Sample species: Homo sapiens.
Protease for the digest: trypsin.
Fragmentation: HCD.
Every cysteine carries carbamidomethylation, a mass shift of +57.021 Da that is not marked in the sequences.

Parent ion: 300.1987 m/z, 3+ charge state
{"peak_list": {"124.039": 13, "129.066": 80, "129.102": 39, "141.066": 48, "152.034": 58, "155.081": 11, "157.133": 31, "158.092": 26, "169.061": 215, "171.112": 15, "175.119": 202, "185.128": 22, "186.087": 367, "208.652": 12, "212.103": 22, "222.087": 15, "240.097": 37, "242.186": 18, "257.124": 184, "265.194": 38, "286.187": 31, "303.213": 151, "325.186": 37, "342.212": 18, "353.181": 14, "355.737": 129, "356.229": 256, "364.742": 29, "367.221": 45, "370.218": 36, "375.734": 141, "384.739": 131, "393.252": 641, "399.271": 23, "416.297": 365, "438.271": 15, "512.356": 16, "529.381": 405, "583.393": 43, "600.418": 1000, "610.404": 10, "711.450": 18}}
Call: IGQALLKR
Reliability: 99%
Mods: none
Molecular formula: C40H75N13O10
Monoisotopic mass: 897.5760 Da
Precursor mass error: -1.9 ppm
Matched intensity: 81%
Bond coverage: 7 of 7
Taxon: Homo sapiens
Precursor neutral mass: 897.574 Da
Order taken from the database: none
Peak annotations:
y5: 600.418
y7++: 393.252
y4: 529.381
int. GQ: 186.087
y3: 416.297
y6-NH3++: 356.229
y1: 175.119
int. GQA: 257.124
y2: 303.213
y7-NH3++: 384.739
y5-NH3: 583.393
y4++: 265.194
y2-NH3: 286.187
int. AL-CO: 157.133
y6++: 364.742
y1-NH3: 158.092
y3-NH3: 399.271
int. AL: 185.128
y6-NH3: 711.450
int. LK: 242.186
y4-NH3: 512.356
b2: 171.112
b4-NH3: 353.181
y3++: 208.652